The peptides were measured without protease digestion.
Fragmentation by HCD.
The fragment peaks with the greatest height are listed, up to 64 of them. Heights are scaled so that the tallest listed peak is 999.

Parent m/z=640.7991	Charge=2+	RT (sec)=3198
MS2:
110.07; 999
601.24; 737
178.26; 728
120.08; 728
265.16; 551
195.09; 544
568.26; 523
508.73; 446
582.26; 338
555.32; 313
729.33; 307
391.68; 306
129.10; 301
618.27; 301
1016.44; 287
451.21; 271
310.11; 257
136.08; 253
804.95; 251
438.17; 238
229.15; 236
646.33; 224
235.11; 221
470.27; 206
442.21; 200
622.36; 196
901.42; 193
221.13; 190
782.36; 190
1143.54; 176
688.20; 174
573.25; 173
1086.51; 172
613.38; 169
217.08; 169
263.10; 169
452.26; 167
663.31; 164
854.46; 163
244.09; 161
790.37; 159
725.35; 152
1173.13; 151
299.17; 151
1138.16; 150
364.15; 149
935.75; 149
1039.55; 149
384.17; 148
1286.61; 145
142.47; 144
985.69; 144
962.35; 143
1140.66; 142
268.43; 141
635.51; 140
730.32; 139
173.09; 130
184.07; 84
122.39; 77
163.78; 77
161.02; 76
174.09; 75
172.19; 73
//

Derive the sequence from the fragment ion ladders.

Precursor m/z = 640.7991, charge = 2+, neutral mass = 1279.584 Da.

The y series is read from the C-terminus and starts from water plus a proton (19.018):
y2 265.16: +246.14 = tentatively F + V, order unknown
y 1086.51: +821.35 = an open gap
y 1143.54: +57.03 = G
Mass difference, last y ion to MH+: 137.05 = H

Starting from a proton (1.007), the b series reads from the N-terminus:
b2 195.09: +194.08 = tentatively G + H, order unknown
b3 310.11: +115.02 = D
b4 438.17: +128.06 = Q
b5 601.24: +163.07 = Y
b6 729.33: +128.09 = K
b8 901.42: +172.09 = tentatively A + T, order unknown
b9 1016.44: +115.02 = D
Delta (MH+ - H2O - last b): 246.14 = tentatively F + V, order unknown

What the steps support is HGDQYK<172.09>D<246.14>; they leave the rest open.

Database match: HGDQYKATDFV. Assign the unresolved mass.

172.09: AT, 172.085 by calculation
246.14: FV, 246.137 by calculation
Peptide mass: 1279.583 Da (calculated).

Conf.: firm, 99%
Assignments:
- H immonium, 110.07
- F immonium, 120.08
- Y immonium, 136.08
- internal-AT, 173.09
- b2, 195.09
- internal-TD, 217.08
- internal-DF-CO, 235.11
- internal-DQ, 244.09
- internal-DF, 263.10
- y2, 265.16
- b3, 310.11
- internal-TDF, 364.15
- b7-H2O++, 391.68
- b4, 438.17
- b8-H2O++, 442.21
- b8++, 451.21
- b9++, 508.73
- b10-H2O++, 573.25
- b10++, 582.26
- b5, 601.24
- b6, 729.33
- b7-H2O, 782.36
- b8, 901.42
- b9, 1016.44
- y9, 1086.51
- y10, 1143.54